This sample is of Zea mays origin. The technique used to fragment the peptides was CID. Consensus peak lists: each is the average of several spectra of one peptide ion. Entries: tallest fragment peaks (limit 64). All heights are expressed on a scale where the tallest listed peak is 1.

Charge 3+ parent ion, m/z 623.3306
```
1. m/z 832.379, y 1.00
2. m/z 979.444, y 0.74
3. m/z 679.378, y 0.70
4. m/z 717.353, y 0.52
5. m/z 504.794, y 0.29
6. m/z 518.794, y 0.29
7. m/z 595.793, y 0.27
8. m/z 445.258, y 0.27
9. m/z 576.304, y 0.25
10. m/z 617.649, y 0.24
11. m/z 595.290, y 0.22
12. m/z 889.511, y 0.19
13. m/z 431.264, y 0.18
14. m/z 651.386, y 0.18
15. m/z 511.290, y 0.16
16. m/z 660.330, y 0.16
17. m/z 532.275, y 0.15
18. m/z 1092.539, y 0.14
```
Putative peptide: RPEKPAPLFN(deam)GQSQAAR (near certain, 99%)
PTMs: deamidation on N10; Molecular formula: C81H130N26O25; Theoretical neutral mass: 1866.9700 Da; Intensity explained: 85%; Cleavages seen: 7 of 16; Stretches of unproven order: R1-K4, P5-A6, P7-L8, S13-R17
Peak labels: {"511.290": "b4", "518.794": "b9++", "532.275": "y5", "576.304": "b10++", "595.290": "y11++", "595.793": "y11++ iso1", "617.649": "p-NH3+++", "651.386": "a6", "660.330": "y6", "679.378": "b6", "717.353": "y7", "832.379": "y8", "889.511": "b8", "979.444": "y9"}